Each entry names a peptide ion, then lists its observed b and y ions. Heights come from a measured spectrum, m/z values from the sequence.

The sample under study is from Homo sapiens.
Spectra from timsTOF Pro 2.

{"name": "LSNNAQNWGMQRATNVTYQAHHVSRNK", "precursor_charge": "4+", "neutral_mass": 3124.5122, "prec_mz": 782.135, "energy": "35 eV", "x": [370.712, 827.924, 777.400, 928.427, 429.209, 603.357, 500.246, 504.289, 620.321, 863.443, 742.348], "intensity": [1.000, 0.979, 0.706, 0.623, 0.581, 0.573, 0.560, 0.552, 0.469, 0.427, 0.161], "assignment": ["y6^2", "y14^2", "y13^2", "b8", "b4", "y5", "b5", "y4", "y10^2", "y15^2", "b7"]}

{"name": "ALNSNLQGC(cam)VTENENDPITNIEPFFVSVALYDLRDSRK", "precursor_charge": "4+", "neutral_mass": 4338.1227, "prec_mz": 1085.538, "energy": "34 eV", "x": [741.389, 1021.539, 386.203, 500.246, 1078.081, 1290.695, 1052.548, 299.171, 957.018, 1057.510, 1401.643, 613.330, 1591.294], "intensity": [1.000, 0.948, 0.852, 0.765, 0.713, 0.696, 0.687, 0.678, 0.609, 0.530, 0.504, 0.426, 0.304], "assignment": ["b7", "y17^2", "b4", "b5", "y18^2", "y22^2", "y8", "b3", "y16^2", "b10", "b13", "b6", "y27^2"]}

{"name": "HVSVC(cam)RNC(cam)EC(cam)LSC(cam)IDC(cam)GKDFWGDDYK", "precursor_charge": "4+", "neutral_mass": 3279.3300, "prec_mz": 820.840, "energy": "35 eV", "x": [1175.976, 708.302, 237.135, 945.889, 571.745, 751.818, 310.176, 425.203, 695.790, 889.861, 783.331, 423.235, 1045.426, 1142.483, 930.399, 1069.934, 888.376, 587.264], "intensity": [1.000, 0.888, 0.851, 0.851, 0.843, 0.716, 0.709, 0.679, 0.649, 0.620, 0.582, 0.485, 0.478, 0.455, 0.440, 0.187, 0.172, 0.067], "assignment": ["b19^2", "b11^2", "b2", "b15^2", "b9^2", "b12^2", "y2", "y3", "y11^2", "y14^2", "y6", "b4", "y8", "b9", "y7", "y17^2", "b14^2", "y9^2"]}

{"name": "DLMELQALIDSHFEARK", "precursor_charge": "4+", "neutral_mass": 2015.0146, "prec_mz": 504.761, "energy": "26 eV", "x": [551.786, 650.362, 495.244, 608.328, 801.381, 707.875, 643.846, 764.418, 874.453, 730.344], "intensity": [1.000, 0.938, 0.884, 0.853, 0.775, 0.736, 0.713, 0.659, 0.520, 0.178], "assignment": ["y9^2", "y5", "y8^2", "y10^2", "b7", "y12^2", "y11^2", "y13^2", "y7", "b6"]}

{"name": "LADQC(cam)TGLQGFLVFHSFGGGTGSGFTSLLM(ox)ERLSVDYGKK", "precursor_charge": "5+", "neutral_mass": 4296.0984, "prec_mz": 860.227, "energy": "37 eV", "x": [827.945, 495.293, 727.887, 989.978, 878.469, 980.514, 746.314, 952.003, 588.245, 961.467, 1103.065, 1198.060, 1131.575, 428.214, 796.420, 844.417, 1097.523, 671.345, 1052.541, 610.320, 1044.478, 1271.595, 784.429, 887.933, 1024.030, 455.256, 1374.177, 1046.999, 909.504, 1191.546, 1169.550, 859.398, 1262.131, 1304.630, 1018.488, 987.456, 1305.647, 1550.767], "intensity": [1.000, 0.364, 0.364, 0.359, 0.333, 0.298, 0.263, 0.260, 0.255, 0.255, 0.250, 0.250, 0.245, 0.242, 0.240, 0.240, 0.240, 0.227, 0.227, 0.225, 0.222, 0.220, 0.215, 0.210, 0.210, 0.197, 0.189, 0.184, 0.172, 0.167, 0.159, 0.157, 0.149, 0.139, 0.121, 0.111, 0.093, 0.033], "assignment": ["y14^2", "y4", "y12^2", "b18^2", "y15^2", "y17^2", "b7", "y16^2", "b5", "b17^2", "y20^2", "b24^2", "y21^2", "b4", "y7", "b15^2", "b21^2", "y11^2", "y19^2", "y5", "b10", "b25^2", "y13^2", "b16^2", "y18^2", "y8^2", "y26^2", "b20^2", "y8", "b11", "b23^2", "b8", "y24^2", "b12", "b19^2", "b9", "y25^2", "b14"]}

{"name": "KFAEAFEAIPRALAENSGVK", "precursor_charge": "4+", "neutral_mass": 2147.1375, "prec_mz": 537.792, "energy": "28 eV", "x": [476.250, 727.902, 627.862, 666.359, 571.320, 694.356, 663.380, 504.278, 704.357, 347.208, 547.287, 823.398, 894.436, 801.436, 412.203], "intensity": [1.000, 0.959, 0.877, 0.849, 0.822, 0.760, 0.753, 0.630, 0.616, 0.582, 0.562, 0.555, 0.486, 0.363, 0.158], "assignment": ["b4", "y14^2", "y12^2", "b12^2", "y11^2", "b6", "y13^2", "y5", "y7", "b3", "b5", "b7", "b8", "y15^2", "b7^2"]}

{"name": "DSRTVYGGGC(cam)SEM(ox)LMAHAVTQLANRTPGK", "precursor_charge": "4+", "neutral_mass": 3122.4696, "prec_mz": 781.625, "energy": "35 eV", "x": [543.307, 708.780, 854.470, 797.928, 893.411, 635.262, 743.416, 732.408, 992.509, 559.283, 836.390, 779.368, 1085.606, 1255.712], "intensity": [1.000, 0.871, 0.844, 0.837, 0.728, 0.708, 0.660, 0.640, 0.633, 0.599, 0.428, 0.415, 0.252, 0.204], "assignment": ["y10^2", "b13^2", "y16^2", "y15^2", "b9", "b12^2", "y7", "y14^2", "y18^2", "b5", "b8", "b7", "y10", "y12"]}

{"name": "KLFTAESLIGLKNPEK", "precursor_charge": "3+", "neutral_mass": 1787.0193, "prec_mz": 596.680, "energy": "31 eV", "x": [785.452, 830.469, 773.927, 777.414, 898.536, 393.229, 890.498, 364.719, 487.251, 708.417, 614.351, 700.393, 651.395, 506.313, 449.771, 242.186, 1301.783, 373.208, 615.346, 649.869, 728.430, 561.340, 549.830, 1003.582, 1399.779, 690.382, 490.302, 389.211, 821.464, 1011.620, 1227.694, 1098.652, 1298.731, 1173.688, 587.348, 1060.604, 502.295, 389.255], "intensity": [1.000, 0.770, 0.760, 0.662, 0.581, 0.470, 0.455, 0.439, 0.389, 0.379, 0.316, 0.316, 0.270, 0.268, 0.263, 0.247, 0.247, 0.245, 0.242, 0.232, 0.227, 0.225, 0.222, 0.207, 0.202, 0.192, 0.189, 0.184, 0.151, 0.144, 0.144, 0.136, 0.131, 0.129, 0.124, 0.124, 0.116, 0.091], "assignment": ["y7", "y15^2", "y14^2", "b7", "y8", "y7^2", "b8", "y6^2", "y4", "b13^2", "y11^2", "y13^2", "b12^2", "y9^2", "y8^2", "b2", "b12", "y3", "y5", "y12^2", "y6", "b5", "y10^2", "b9", "y13", "b6", "b4", "b7^2", "b15^2", "y9", "y11", "y10", "y12", "b11", "b11^2", "b10", "b9^2", "b3"]}